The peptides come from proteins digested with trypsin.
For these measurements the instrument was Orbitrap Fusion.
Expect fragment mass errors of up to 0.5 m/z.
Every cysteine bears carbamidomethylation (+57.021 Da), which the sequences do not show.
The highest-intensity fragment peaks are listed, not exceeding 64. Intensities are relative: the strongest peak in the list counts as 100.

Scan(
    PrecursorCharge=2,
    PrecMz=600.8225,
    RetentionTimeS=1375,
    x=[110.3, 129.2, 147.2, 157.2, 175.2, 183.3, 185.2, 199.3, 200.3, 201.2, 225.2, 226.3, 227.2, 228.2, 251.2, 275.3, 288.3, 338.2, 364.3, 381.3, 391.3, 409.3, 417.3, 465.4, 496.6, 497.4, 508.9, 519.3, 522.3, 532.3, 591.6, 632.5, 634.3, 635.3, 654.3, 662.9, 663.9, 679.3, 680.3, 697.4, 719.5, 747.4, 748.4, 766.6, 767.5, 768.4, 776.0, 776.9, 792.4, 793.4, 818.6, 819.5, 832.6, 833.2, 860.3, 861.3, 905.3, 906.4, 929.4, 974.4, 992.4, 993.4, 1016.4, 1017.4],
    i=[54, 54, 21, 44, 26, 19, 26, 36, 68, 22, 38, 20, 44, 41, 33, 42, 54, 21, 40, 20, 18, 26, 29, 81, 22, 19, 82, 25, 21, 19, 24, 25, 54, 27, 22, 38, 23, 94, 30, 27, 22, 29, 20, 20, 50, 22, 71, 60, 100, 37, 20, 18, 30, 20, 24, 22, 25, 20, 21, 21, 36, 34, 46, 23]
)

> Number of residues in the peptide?
Number of residues: 10.

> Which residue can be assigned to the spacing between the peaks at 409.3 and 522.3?
Spacing 113.0 -> leucine or isoleucine (L/I), residue mass 113.1.

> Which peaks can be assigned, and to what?
175.2  y1
288.3  y2
417.3  y3
532.3  y4
679.3  y5
792.4  y6
929.4  y7
465.4  y7^2
1016.4  y8
508.9  y8^2
185.2  b2
409.3  b4
522.3  b5
391.3  b4-18
381.3  a4
157.2  a2 or y1-18
591.6  prec-18^2
110.3  immonium H
680.3  y5+i
793.4  y6+i
1017.4  y8+i

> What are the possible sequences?
ALSHLFDELR (prob. 99%)